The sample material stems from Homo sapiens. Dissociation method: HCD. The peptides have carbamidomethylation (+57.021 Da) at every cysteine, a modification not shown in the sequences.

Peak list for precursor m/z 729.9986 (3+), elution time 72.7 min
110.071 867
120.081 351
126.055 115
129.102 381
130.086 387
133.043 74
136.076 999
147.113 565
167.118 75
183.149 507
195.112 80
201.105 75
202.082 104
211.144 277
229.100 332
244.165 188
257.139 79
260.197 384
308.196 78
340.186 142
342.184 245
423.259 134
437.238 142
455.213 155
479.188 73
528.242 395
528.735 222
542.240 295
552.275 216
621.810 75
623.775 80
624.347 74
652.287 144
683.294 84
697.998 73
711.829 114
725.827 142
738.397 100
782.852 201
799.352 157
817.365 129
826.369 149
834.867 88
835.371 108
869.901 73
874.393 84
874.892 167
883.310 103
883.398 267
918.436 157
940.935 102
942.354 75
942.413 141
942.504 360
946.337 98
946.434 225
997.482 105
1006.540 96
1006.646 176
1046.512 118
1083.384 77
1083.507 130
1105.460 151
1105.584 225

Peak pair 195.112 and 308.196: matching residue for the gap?
A gap of 113.084 fits leucine or isoleucine (L/I), residue mass 113.084.

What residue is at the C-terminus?
K = lysine.

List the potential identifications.
1. PPLEDSCFHYGFNSNYLK (high, 99%)

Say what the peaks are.
immonium H: 110.07
immonium F: 120.08
y1-H2O: 129.10
y1-NH3: 130.09
immonium C(cam): 133.04
immonium Y: 136.08
y1: 147.11
a2: 167.12
b2: 195.11
y2: 260.20
b3: 308.20
internal PLE: 340.19
y3: 423.26
b4: 437.24
internal PLED: 455.21
internal NSNY: 479.19
b9^2: 542.24
b5: 552.28
y10^2: 621.81